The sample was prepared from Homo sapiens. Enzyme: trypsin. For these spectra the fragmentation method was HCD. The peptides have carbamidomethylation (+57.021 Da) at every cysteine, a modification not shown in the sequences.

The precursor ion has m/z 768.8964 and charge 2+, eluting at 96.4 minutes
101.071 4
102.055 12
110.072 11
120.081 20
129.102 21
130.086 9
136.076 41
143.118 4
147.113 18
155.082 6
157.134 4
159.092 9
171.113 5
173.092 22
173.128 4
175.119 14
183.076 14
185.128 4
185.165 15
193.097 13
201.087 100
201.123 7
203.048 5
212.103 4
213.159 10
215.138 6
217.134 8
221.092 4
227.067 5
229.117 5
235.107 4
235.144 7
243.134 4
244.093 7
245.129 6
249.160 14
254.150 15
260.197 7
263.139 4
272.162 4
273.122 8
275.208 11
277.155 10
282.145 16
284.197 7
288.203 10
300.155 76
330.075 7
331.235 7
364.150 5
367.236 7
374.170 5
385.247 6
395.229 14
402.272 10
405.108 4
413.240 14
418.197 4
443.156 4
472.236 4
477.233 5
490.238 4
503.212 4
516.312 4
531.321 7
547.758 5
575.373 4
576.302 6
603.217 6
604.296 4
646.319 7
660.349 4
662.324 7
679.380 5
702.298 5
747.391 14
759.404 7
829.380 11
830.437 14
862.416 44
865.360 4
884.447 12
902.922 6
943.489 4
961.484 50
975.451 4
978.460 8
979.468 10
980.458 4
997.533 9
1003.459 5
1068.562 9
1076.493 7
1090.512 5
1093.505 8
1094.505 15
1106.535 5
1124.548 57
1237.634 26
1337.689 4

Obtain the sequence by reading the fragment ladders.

The precursor ion (m/z 768.8964, charge 2+) has a neutral mass of 1535.778 Da.

For the y series, read from the C-terminus and start from water plus a proton (19.018):
y1 147.113: +128.095 = K
y2 260.197: +113.084 = L/I
y3 331.235: +71.038 = A
y4 402.272: +71.037 = A
y? 747.391: +345.119 = unidentified residues
y? 862.416: +115.025 = D
y? 961.484: +99.068 = V
y? 1124.548: +163.064 = Y
y? 1237.634: +113.086 = L/I
Whole peptide (MH+) minus the last y ion: 299.15 = a gap that could be L/I + W

b-ion series, N-terminus onward, starting at 1.007 (a proton):
b2 201.087: +200.080 = a gap that could be A + E
b3 300.155: +99.068 = V
b4 413.240: +113.085 = L/I
b5 576.302: +163.062 = Y

Together the steps give {200.080}VLYVD{345.119}AALK, with each open stretch written as its mass. L = Leu or Ile.

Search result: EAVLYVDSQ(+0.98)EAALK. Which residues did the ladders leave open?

The gap of 200.080 is EA, calculated 200.080.
The gap of 345.119 is SQ(+0.98)E, calculated 345.117.
Peptide mass: 1535.772 Da (calculated).

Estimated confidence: 0.99
Peak identities: 102.055 (a(1)), 129.102 (y(1)-H2O), 130.086 (y(1)-NH3), 136.076 (immonium Y), 143.118 (int. AV-CO), 147.113 (y(1)), 157.134 (int. AL-CO), 171.113 (int. AV), 173.092 (a(2)), 183.076 (b(2)-H2O), 185.128 (int. AL), 185.165 (int. VL-CO), 201.087 (b(2)), 213.159 (int. VL), 235.144 (int. YV-CO), 249.160 (int. LY-CO), 260.197 (y(2)), 263.139 (int. YV), 272.162 (a(3)), 277.155 (int. LY), 282.145 (b(3)-H2O), 284.197 (int. AVL), 300.155 (b(3)), 331.235 (y(3)), 385.247 (y(4)-NH3), 395.229 (b(4)-H2O), 402.272 (y(4)), 413.240 (b(4)), 472.236 (y(9)-H2O^2), 576.302 (b(5)), 747.391 (y(7)), 862.416 (y(8)), 961.484 (y(9)), 1106.535 (y(10)-H2O), 1124.548 (y(10)), 1237.634 (y(11))